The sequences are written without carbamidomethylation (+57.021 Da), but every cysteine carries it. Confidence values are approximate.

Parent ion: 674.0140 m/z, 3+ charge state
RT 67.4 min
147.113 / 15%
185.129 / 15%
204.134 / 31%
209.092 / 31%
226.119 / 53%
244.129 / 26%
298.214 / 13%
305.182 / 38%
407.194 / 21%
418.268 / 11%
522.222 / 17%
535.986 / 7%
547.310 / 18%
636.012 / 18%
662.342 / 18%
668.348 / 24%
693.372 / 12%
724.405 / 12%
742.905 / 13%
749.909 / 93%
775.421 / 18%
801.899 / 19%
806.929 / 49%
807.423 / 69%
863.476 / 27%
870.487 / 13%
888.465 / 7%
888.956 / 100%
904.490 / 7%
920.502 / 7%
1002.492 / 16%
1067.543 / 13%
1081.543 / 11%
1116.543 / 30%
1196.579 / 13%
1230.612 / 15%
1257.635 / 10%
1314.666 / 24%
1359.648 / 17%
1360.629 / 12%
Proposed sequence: DKYDIRIPEDLDEITGK
Conf.: secure, 99%
Modified residues: none | Elemental formula: C88H142N22O32 | Mass error: +2.0 ppm
Marked peaks:
147.113  y1
204.134  y2
226.119  b2-H2O
244.129  b2
305.182  y3
407.194  b3
418.268  y4
522.222  b4
547.310  y5
662.342  y6
693.372  y12++
749.909  y13++
775.421  y7
807.423  y14++
888.956  y15++
904.490  b7
1116.543  y10

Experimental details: Sample species: Homo sapiens. Sample conditions: strain: U2OS; treatment: hydroxyurea; time: 2 h; extract: His10-SUMO-2 conjugate purification (denaturing). Protease for the digest: trypsin. Fragmented using HCD.